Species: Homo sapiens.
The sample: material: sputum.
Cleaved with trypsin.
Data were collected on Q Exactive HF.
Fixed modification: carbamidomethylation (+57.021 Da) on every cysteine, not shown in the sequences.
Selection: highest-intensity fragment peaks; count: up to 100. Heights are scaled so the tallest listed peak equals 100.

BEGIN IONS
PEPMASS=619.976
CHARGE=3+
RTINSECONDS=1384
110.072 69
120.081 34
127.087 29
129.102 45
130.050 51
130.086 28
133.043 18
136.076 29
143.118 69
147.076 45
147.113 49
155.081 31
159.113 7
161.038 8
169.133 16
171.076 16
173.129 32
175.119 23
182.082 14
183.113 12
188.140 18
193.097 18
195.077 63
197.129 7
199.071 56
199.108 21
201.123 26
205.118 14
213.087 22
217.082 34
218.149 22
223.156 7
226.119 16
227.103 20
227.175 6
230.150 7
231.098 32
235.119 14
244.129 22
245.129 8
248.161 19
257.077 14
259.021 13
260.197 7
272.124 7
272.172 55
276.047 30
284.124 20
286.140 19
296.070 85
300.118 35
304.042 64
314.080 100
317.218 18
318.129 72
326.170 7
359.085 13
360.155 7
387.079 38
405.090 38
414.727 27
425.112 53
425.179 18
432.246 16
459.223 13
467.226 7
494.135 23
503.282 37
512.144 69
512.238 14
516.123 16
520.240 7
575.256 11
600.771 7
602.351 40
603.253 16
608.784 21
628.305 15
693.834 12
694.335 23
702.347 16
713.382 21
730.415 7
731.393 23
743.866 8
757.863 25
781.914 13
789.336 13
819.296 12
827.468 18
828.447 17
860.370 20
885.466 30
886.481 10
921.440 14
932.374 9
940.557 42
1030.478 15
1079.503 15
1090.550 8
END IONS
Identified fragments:
110.072  imm. H
120.081  imm. F
129.102  y1-18
130.086  y1-17
133.043  imm. C(cam)
147.113  y1
159.113  y3^2
201.123  y2-17
218.149  y2
226.119  b3-18
244.129  b3
284.124  internal GPE
286.140  internal VAN(deam)
317.218  y3
326.170  internal PEV
414.727  y8^2
432.246  y4
503.282  y5
512.238  internal PEVAN(deam)
602.351  y6
713.382  y7-18
731.393  y7
789.336  b7
828.447  y8
860.370  b8
885.466  y9
1030.478  b10
Candidates:
  GSVTFHCALGPEVAN(deam)VAK (confidence 0.99)
PTMs: deamidation on N15 | Chemical formula: C81H128N22O26S | Calculated monoisotopic mass: 1856.9091 Da | Share of listed intensity explained: 27% | Bonds covered: 12 of 17 | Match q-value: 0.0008 | Species: Homo sapiens | Precursor neutral mass: 1856.906 Da